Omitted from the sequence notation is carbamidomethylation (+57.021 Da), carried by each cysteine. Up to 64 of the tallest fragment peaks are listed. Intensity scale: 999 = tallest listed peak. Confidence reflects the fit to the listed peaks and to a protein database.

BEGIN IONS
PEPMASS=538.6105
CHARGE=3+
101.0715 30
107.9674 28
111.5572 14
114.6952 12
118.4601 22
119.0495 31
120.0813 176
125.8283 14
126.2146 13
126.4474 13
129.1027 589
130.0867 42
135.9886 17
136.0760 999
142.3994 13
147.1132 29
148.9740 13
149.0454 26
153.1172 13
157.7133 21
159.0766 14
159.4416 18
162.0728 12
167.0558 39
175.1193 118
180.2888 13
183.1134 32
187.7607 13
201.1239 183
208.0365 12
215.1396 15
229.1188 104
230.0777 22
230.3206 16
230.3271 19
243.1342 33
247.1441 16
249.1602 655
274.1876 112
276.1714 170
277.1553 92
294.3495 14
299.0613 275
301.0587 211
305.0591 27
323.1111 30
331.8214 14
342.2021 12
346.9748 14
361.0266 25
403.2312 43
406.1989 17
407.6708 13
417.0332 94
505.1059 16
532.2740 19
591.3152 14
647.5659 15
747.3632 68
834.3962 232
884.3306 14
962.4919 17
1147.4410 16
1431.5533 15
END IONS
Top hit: YIEVFKSSQEEVR (very high)
Chemical formula: C72H112N18O24
Theoretical neutral mass: 1612.8097 Da
Share of listed intensity explained: 62%
Bond coverage: 9 of 12
Protein: Heterogeneous nuclear ribonucleoprotein F (Hnrnpf, Q9Z2X1)
Protein's organism: Mus musculus
Observed mass: 1612.810 Da
Residues whose order the peaks leave open: Y1-I2, V4-F5, S8-Q9
Peak annotations: imm Y at 136.08 | a2 at 249.16 | y7 at 834.40 | int(EV-CO) at 201.12 | imm F at 120.08 | int(FK) at 276.17 | y1 at 175.12 | y2 at 274.19 | int(EV) at 229.12 | b2 at 277.16 | y6 at 747.36 | y3 at 403.23 | int(IE) at 243.13 | imm Q at 101.07 | y4 at 532.27 | y8 at 962.49 | b3 at 406.20 | int(VF) at 247.14 | int(IE-CO) at 215.14 | int(IEV) at 342.20

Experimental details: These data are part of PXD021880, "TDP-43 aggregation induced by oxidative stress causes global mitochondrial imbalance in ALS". The sample was sourced from Mus musculus. Protease used: trypsin. Measurements were performed with Q Exactive HF as the instrument. Fragment peaks have been charge-reduced to 1+ wherever their charge could be determined.